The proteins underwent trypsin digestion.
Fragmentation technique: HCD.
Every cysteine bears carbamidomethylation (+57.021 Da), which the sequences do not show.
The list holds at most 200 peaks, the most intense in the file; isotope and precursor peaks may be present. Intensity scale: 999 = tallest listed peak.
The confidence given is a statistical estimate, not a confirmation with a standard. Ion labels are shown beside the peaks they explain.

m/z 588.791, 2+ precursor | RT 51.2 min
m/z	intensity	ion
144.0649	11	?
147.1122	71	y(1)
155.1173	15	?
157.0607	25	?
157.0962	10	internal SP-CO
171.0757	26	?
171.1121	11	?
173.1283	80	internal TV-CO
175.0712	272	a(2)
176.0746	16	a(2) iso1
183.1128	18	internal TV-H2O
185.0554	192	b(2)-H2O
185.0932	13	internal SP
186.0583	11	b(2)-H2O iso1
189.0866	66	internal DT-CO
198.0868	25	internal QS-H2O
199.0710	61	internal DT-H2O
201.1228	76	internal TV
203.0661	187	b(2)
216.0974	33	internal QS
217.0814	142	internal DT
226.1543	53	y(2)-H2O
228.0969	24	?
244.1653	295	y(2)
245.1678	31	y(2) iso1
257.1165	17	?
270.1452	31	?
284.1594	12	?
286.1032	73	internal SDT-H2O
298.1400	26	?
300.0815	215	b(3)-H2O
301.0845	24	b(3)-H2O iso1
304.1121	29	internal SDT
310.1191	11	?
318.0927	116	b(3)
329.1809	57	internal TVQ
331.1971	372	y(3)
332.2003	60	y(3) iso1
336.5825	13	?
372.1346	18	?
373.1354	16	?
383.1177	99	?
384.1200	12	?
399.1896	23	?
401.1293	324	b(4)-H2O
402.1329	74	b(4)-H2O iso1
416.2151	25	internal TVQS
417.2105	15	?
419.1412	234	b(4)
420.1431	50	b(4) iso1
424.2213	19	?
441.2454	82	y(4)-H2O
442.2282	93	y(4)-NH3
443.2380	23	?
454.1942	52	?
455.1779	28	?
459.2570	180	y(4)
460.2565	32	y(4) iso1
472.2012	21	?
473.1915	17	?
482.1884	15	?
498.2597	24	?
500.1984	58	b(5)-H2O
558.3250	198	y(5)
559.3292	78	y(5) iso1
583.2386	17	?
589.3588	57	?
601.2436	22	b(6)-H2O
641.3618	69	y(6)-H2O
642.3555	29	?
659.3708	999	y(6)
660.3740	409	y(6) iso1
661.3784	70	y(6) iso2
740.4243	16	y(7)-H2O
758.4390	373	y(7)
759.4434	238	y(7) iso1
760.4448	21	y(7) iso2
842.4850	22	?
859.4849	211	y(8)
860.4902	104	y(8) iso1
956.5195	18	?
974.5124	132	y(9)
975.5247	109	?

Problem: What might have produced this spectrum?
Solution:
1. DSDTVTVQSPK | 0.99

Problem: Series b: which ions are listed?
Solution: b2, b3 and b4.

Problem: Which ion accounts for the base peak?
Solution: At m/z 659.3708: y(6), corresponding to the last 6 residues (TVQSPK), charge 1+.

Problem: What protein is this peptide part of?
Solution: Transcription elongation factor GreA (greA, Q6ML22, Bdellovibrio bacteriovorus), residues 139 to 149.

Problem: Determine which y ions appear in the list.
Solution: y1, y2, y3, y4, y5, y6, y7, y8 and y9.